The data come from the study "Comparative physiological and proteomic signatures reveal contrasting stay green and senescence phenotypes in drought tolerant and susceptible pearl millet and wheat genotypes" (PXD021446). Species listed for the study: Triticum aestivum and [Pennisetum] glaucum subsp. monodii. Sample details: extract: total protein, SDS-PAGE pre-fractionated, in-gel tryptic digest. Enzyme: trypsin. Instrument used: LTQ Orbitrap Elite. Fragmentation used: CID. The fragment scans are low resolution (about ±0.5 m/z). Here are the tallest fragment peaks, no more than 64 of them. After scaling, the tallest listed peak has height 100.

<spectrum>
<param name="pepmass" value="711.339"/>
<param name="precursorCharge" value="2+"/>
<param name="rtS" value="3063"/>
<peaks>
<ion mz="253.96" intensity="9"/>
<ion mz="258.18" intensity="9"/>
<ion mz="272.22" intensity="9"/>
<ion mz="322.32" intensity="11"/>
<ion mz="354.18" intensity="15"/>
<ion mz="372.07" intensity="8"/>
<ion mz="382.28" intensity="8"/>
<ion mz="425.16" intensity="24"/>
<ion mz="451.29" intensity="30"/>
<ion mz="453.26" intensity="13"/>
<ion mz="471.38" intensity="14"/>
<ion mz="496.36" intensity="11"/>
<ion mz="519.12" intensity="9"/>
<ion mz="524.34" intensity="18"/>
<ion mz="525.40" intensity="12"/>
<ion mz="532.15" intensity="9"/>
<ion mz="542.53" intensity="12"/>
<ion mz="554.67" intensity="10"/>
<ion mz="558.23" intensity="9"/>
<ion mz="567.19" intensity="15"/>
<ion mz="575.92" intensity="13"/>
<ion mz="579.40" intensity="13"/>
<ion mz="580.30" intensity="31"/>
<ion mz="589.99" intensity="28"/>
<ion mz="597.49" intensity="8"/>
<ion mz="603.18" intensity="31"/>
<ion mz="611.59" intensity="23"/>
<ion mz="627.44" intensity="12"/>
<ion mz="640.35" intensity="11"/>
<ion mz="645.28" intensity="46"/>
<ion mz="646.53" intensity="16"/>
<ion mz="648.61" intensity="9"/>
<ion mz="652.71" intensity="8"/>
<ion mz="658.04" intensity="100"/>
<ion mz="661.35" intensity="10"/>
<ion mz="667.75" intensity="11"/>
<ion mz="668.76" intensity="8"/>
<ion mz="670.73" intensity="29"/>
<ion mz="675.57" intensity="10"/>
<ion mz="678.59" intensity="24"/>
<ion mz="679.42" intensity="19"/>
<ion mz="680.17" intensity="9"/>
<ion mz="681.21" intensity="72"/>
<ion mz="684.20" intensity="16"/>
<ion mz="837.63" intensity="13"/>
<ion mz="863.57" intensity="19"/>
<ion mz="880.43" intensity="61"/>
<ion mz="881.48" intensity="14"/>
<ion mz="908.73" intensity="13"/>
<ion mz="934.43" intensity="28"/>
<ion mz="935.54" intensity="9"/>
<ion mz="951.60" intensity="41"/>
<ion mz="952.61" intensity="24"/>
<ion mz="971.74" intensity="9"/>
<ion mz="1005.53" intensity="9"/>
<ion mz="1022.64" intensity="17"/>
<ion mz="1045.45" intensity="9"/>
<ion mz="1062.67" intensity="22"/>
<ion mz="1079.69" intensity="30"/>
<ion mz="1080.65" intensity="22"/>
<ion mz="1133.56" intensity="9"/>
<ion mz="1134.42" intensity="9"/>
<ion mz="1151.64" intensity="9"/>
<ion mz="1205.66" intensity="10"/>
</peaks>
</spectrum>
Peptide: VTAAGAAK[Carbamyl]EEEM[Oxidation]R
Match confidence: likely, 80%
Competing matches: none of these, unlikely, 20%
Measured neutral mass: 1420.663 Da
Assignments: 322.32 (y2), 451.29 (y3), 580.30 (y4), 880.43 (y6), 951.60 (y7), 1022.64 (y8), 1079.69 (y9), 575.92 (y10++), 611.59 (y11++), 272.22 (b3), 471.38 (b6), 542.53 (b7), 971.74 (b10), 1005.53 (y8-NH3), 1133.56 (y10-NH3), 382.28 (b5-H2O), 524.34 (b7-H2O), 881.48 (y6 iso1), 952.61 (y7 iso1), 1080.65 (y9 iso1)